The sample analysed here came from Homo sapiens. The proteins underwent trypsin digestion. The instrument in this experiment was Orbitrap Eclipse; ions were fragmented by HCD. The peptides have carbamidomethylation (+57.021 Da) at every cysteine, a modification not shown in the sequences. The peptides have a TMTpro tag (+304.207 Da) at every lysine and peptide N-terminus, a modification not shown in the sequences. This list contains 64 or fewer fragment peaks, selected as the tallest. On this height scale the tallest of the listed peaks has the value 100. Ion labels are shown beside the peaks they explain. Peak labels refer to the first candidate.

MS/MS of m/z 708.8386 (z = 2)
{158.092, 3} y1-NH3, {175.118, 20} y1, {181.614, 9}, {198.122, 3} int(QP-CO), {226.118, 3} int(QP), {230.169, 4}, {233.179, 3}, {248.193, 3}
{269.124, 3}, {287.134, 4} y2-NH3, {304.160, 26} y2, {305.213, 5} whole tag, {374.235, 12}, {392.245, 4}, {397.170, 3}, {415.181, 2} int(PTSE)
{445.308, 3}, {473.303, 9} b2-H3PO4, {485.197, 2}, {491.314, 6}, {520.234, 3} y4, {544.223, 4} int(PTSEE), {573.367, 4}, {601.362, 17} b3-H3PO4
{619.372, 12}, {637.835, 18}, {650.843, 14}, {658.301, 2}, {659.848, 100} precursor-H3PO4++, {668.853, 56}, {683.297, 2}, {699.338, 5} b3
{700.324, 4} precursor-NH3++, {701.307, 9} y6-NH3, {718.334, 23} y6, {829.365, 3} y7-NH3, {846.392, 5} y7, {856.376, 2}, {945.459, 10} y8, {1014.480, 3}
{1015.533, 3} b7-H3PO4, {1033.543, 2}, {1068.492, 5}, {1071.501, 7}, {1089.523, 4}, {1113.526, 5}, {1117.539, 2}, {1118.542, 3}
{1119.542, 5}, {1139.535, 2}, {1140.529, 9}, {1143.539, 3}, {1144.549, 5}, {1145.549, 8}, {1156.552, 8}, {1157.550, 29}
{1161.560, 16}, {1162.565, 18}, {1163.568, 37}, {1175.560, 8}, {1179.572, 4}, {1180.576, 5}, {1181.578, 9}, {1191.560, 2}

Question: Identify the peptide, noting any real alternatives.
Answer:
#1 S[Phospho]VQPTSEER (99%)

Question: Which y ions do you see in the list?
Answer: y1, y2, y4, y6, y7 and y8.